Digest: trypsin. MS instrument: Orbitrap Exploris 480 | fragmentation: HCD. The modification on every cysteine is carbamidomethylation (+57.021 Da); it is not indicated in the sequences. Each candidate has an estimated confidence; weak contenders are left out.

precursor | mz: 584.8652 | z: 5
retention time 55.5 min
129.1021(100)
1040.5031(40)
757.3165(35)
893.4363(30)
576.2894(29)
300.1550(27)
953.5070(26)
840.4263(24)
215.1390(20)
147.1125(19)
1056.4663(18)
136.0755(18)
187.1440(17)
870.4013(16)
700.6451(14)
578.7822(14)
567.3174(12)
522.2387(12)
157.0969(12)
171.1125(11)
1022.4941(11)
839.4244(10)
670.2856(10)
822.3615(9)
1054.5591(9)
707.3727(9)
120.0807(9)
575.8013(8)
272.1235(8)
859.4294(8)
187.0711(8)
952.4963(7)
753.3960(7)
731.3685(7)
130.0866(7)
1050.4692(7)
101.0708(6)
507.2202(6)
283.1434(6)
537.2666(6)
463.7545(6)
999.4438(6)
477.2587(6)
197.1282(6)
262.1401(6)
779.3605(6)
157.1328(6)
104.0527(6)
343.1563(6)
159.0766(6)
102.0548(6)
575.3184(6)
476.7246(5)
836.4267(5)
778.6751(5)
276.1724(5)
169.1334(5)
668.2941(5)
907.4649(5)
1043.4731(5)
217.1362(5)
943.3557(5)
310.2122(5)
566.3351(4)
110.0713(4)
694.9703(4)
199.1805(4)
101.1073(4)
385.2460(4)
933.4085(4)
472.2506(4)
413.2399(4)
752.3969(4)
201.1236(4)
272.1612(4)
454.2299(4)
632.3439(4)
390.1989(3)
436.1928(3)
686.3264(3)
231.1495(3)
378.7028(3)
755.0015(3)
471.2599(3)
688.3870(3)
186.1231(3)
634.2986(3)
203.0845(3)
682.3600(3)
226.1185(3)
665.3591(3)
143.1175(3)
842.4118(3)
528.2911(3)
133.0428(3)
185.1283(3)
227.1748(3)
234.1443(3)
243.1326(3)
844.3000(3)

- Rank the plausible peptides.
  GVDAIMAYPHNYGCSQLGDDHENTKK, very high

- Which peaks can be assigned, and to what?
  a2 (129.1021); internal DAI (300.1550); y1 (147.1125); Y immonium (136.0755); y18^3+ (700.6451); y10^2+ (578.7822); y9^2+ (522.2387); b2 (157.0969); y21^3+ (822.3615); b3 (272.1235); y1-NH3 (130.0866); y18^2+ (1050.4692); Q immonium (101.0708); M immonium (104.0527); b4 (343.1563); E immonium (102.0548); y20^3+ (778.6751); y17^3+ (668.2941); y9 (1043.4731); H immonium (110.0713); K immonium (101.1073); y16^2+ (933.4085); y12^2+ (686.3264); y6^2+ (378.7028); y19^3+ (755.0015); y11-NH3^2+ (634.2986); C(cam) immonium (133.0428)
Further peaks fit a co-eluting peptide: KFGEGIFGADK (2+), giving y2 (262.1401); b2 (276.1724); y4 (390.1989); y5 (537.2666); y7 (707.3727); b8 (836.4267); y9 (893.4363); b9 (907.4649); b10 (1022.4941); y10 (1040.5031)